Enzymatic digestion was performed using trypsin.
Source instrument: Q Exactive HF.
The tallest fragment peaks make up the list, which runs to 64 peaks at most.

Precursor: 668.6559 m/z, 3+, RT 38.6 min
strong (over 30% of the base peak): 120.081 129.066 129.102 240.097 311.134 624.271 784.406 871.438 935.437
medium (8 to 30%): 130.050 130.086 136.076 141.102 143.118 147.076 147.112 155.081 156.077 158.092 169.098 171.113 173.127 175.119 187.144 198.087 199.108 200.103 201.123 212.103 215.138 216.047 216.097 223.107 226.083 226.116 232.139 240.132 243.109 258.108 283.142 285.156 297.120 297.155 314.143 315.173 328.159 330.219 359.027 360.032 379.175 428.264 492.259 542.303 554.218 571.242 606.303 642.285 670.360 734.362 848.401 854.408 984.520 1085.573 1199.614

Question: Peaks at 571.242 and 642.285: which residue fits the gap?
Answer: The gap equals 71.043 and corresponds to alanine (A), which has a residue mass of 71.037.

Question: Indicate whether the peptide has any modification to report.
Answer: Yes; oxidation on M16.

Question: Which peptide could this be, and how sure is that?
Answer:
1) EQAQNAVNTLSNQNLM[+15.9949]GR (confidence 99%)

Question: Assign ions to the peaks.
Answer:
y1-17	158.092
y1	175.119
y2	232.139
b2-18	240.097
b2	258.108
internal NAV	285.156
b3-18	311.134
internal AQN	314.143
internal QAQ	328.159
y3	379.175
y4-64	428.264
y4	492.259
y5-64	542.303
b5-17	554.218
b5	571.242
y5	606.303
b6-18	624.271
b6	642.285
y6-64	670.360
y6	734.362
y7-64	784.406
y7	848.401
y8-64	871.438
y8	935.437
y9-64	984.520
y10-64	1085.573
y11-64	1199.614

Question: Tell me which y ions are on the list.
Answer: y1, y2, y3, y4, y5, y6, y7 and y8.

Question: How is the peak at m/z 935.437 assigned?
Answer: Peak at m/z 935.437, assigned y8: the last 8 residues (SNQNLMGR), charge 1+.

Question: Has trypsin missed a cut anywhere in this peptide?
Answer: No missed sites.

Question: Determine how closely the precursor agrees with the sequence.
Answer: The expected m/z is 668.6570, making the error -1.6 ppm.